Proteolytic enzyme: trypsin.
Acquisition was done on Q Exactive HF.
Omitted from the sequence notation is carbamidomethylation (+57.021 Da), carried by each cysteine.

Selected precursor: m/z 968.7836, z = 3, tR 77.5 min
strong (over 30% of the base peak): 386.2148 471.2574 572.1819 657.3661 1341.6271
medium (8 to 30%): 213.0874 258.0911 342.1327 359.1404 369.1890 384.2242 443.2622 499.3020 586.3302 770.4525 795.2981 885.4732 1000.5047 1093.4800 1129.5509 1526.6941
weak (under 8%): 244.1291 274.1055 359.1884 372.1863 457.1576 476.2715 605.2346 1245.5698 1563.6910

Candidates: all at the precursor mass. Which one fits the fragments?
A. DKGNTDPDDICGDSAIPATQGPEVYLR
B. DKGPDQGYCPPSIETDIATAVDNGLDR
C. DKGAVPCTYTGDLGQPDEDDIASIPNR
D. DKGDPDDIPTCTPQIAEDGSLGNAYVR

It is C, DKGAVPCTYTGDLGQPDEDDIASIPNR.

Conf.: 0.99
Explained peaks:
386.2148 y_3
499.3020 y_4
586.3302 y_5
657.3661 y_6
770.4525 y_7
885.4732 y_8
1000.5047 y_9
1129.5509 y_10
1341.6271 y_12
1526.6941 y_14
244.1291 b_2
372.1863 b_4
471.2574 b_5
1093.4800 b_10
1563.6910 b_15
369.1890 y_3-NH3
443.2622 a_5
213.0874 int. PD
258.0911 int. PC
274.1055 int. TGD
359.1404 int. PCT
457.1576 int. PDED
572.1819 int. PDEDD